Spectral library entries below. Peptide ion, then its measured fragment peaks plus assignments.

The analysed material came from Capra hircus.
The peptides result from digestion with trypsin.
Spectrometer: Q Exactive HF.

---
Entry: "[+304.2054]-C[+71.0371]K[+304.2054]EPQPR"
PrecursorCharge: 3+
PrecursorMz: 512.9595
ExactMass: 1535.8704
ions:
  104.017: 12
  110.072: 14
  140.082: 11
  141.093: 18
  145.101: 16
  147.109: 21
  153.108: 12
  157.097: 13
  158.092: 21  # y1-NH3
  159.104: 23
  163.111: 23
  165.118: 9
  171.204: 11
  171.253: 7
  175.119: 31  # y1
  201.181: 34
  203.183: 40
  205.191: 22
  212.140: 14
  219.191: 20
  221.194: 17
  226.119: 20
  227.417: 17
  255.146: 73  # y2-NH3
  259.318: 7
  272.171: 33  # y2
  312.167: 37
  371.915: 8
  374.230: 13
  383.205: 13  # y3-NH3
  456.279: 14  # b2 2+
  479.256: 21  # b1
  496.289: 15
  497.284: 100  # y4
  506.801: 14
  520.801: 27  # b3 2+
  534.804: 9
  608.320: 22  # y5-H2O
  616.837: 30
  626.323: 12  # y5
  636.294: 9
  658.848: 10
  686.376: 8
  686.880: 14
  688.888: 12
  719.396: 7
  736.387: 13
  754.413: 8
  820.422: 13
  928.468: 21
  1014.496: 12
  1086.569: 13
  1090.561: 16
  1232.668: 23
Certainty: 90%

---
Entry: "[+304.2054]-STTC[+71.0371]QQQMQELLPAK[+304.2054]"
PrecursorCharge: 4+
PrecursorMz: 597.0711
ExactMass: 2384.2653
ions:
  101.071: 53  # Imm-Q
  102.055: 18  # Imm-E
  104.053: 22  # Imm-M
  110.071: 39
  129.066: 9
  129.102: 10
  130.032: 15
  136.076: 13
  139.087: 11
  141.092: 14
  141.104: 31
  145.100: 20
  147.059: 30
  147.109: 37
  149.116: 10
  153.108: 20
  159.104: 15
  163.111: 10
  169.097: 14
  175.119: 10
  201.182: 52
  203.183: 39
  205.189: 16
  219.192: 49
  221.194: 37
  223.200: 16
  240.098: 21
  241.080: 12
  257.124: 18
  258.109: 24
  260.107: 15
  288.666: 11
  303.111: 12
  305.208: 32  # intact tag
  310.205: 67  # y3 2+
  323.219: 11
  368.157: 10
  371.138: 9  # internal-MQE-H2O
  374.232: 15
  389.146: 14  # internal-MQE
  392.240: 34  # b1
  450.314: 10
  451.313: 100  # y1
  475.276: 17  # b2-H2O
  493.288: 23  # b2
  512.753: 12
  520.304: 10
  522.352: 57  # y2
  538.343: 24
  576.327: 25  # b3-H2O
  576.779: 22
  594.337: 44  # b3
  619.405: 99  # y3
  623.298: 13
  642.301: 10
  666.403: 11
  752.349: 48
  768.382: 25  # b4
  871.427: 10
  896.435: 26  # b5
  899.416: 39
  1012.505: 18
  1024.497: 22  # b6
  1152.557: 21  # b7
Certainty: 90%

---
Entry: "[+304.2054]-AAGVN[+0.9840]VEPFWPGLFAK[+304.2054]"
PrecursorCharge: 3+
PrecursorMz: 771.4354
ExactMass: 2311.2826
ions:
  123.015: 5
  130.066: 10
  132.081: 9
  139.087: 5
  147.110: 9
  155.082: 34  # internal-PG
  159.092: 100  # Imm-W
  169.098: 6
  171.557: 9
  201.183: 14
  203.184: 8
  217.134: 23
  219.191: 9
  221.194: 8
  227.429: 11
  240.173: 7
  245.129: 15
  268.167: 12
  305.208: 10  # intact tag
  376.245: 30  # b1
  387.244: 6
  424.183: 5
  447.284: 14  # b2
  451.312: 27  # y1
  468.798: 9  # y6 2+
  504.303: 28  # b3
  522.355: 28  # y2
  575.375: 9  # a4
  603.370: 31  # b4
  669.414: 25  # y3
  670.428: 10
  718.400: 28  # b5
  760.748: 6
  817.468: 19  # b6
  818.493: 7
  839.517: 6  # y5
  936.589: 24  # y6
  946.508: 37  # b7
  1034.574: 6
  1190.642: 8  # b9
  2157.902: 6
  2316.844: 7
Certainty: 99%

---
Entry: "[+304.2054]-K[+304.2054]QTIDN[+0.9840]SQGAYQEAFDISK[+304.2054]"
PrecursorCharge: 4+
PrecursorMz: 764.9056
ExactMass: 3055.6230
ions:
  101.071: 23  # Imm-Q
  102.055: 9  # Imm-E
  136.076: 100  # Imm-Y
  141.092: 8
  145.101: 9
  147.110: 13
  149.117: 7
  181.098: 11
  191.118: 6
  201.123: 8  # internal-IS
  201.182: 24
  203.184: 17
  205.190: 12
  219.192: 22
  221.195: 16
  223.201: 9
  240.098: 7  # internal-QE-H2O
  241.081: 7
  258.109: 16  # internal-QE
  263.102: 8  # internal-FD
  292.129: 19  # internal-YQ
  305.207: 11
  329.146: 7  # internal-QEA
  334.139: 6  # internal-AFD
  369.257: 9  # b1 2+
  404.146: 5
  421.172: 5  # internal-YQE
  433.286: 16  # b2 2+
  451.315: 30  # y1
  483.808: 16  # b3 2+
  526.354: 5
  527.958: 18
  538.346: 75  # y2
  540.350: 17  # b4 2+
  548.866: 5
  597.865: 35  # b5 2+
  651.432: 23  # y3
  655.379: 50  # b6 2+
  689.893: 10  # b7-H2O 2+
  690.386: 6  # b7-NH3 2+
  698.894: 22  # b7 2+
  707.408: 13
  737.507: 10  # b1
  748.926: 8
  753.917: 10  # b8-H2O 2+
  762.923: 26  # b8 2+
  782.435: 8  # b9-H2O 2+
  782.924: 10  # b9-NH3 2+
  790.945: 7
  791.435: 86  # b9 2+
  804.442: 5
  812.953: 18
  817.947: 6  # b10-H2O 2+
  818.443: 8  # b10-NH3 2+
  826.456: 5
  826.953: 74  # b10 2+
  865.563: 5  # b2
  894.494: 4
  894.993: 6
  908.484: 11  # b11 2+
  913.527: 15  # y5
  972.514: 5  # b12 2+
  984.565: 7  # y6
  1309.747: 5  # b6
Certainty: 99%